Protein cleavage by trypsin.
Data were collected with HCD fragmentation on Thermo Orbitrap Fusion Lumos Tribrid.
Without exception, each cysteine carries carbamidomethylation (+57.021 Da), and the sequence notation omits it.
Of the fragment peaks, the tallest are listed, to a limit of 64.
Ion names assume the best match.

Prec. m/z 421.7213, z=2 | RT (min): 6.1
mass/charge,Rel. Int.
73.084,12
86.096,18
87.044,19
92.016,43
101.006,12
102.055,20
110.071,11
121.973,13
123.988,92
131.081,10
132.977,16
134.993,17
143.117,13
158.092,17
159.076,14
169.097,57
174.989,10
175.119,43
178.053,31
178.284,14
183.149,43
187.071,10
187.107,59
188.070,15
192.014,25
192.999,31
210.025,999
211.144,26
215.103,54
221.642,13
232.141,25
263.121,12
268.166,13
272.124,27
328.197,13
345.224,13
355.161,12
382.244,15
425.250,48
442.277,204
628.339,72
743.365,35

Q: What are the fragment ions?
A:
442.277,y4
628.339,y6
187.107,a2
215.103,b2
425.250,y4-NH3
175.119,y1
743.365,y7
272.124,b3
232.141,y2
102.055,immonium E
86.096,immonium L/I
158.092,y1-NH3
328.197,y3-NH3
345.224,y3
268.166,int PLG
221.642,y4^2+

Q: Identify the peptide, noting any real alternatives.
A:
* VDGEPLGR [99%]

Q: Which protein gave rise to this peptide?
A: Peptidyl-prolyl cis-trans isomerase A (PPIA, P62937), residues 12 to 19.

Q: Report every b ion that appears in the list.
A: b2 and b3.

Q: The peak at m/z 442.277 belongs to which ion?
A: mz=442.277; ion=y4; description=the last 4 residues (PLGR), charge 1+

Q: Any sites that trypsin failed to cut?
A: Count: 0.